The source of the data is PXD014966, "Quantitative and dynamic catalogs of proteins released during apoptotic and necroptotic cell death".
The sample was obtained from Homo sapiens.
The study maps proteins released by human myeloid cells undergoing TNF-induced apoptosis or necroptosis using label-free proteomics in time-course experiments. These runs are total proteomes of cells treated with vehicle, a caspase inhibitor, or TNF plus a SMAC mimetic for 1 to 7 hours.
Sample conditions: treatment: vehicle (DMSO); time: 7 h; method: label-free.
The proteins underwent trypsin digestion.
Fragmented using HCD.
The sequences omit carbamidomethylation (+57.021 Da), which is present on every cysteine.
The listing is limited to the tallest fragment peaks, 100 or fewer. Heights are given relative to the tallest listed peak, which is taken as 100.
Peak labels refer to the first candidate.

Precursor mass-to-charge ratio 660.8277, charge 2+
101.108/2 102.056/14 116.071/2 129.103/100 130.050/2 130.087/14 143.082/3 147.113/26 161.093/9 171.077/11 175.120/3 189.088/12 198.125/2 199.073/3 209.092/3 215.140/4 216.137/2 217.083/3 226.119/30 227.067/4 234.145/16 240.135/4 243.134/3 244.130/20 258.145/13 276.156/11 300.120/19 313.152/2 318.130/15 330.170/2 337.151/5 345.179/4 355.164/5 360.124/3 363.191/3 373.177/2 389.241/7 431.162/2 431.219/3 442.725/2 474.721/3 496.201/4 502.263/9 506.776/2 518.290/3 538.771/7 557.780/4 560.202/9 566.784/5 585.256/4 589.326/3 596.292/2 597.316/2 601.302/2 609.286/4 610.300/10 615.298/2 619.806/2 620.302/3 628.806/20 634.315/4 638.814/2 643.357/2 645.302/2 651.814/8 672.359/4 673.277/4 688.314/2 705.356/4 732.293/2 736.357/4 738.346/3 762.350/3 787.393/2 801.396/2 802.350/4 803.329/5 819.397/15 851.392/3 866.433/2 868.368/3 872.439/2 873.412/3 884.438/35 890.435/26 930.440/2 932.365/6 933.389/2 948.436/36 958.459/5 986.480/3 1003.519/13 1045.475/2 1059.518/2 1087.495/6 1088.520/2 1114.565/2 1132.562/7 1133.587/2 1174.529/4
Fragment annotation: 147.113 (y1 +K) | 276.156 (y2 +E) | 762.350 (y6) | 890.435 (y7 +K) | 1003.519 (y8 +L) | 502.263 (y8²⁺) | 1132.562 (y9 +E) | 566.784 (y9²⁺) | 610.300 (y10²⁺ +S) | 189.088 (b2 +TS) | 318.130 (b3 +E) | 431.219 (b4 +L) | 1045.475 (b9) | 1174.529 (b10 +E) | 129.103 (y1-H2O) | 130.087 (y1-NH3) | 258.145 (y2-H2O) | 373.177 (y3-NH3) | 872.439 (y7-H2O) | 873.412 (y7-NH3) | 986.480 (y8-NH3) | 1114.565 (y9-H2O) | 557.780 (y9-H2O²⁺) | 601.302 (y10-H2O²⁺) | 171.077 (b2-H2O) | 300.120 (b3-H2O) | 161.093 (a2) | 651.814 (precursor-H2O²⁺) | 101.108 (Imm-K) | 102.056 (Imm-E)
Likeliest peptide: TSELKGEWNEK, 0.70
Measured neutral mass: 1319.641 Da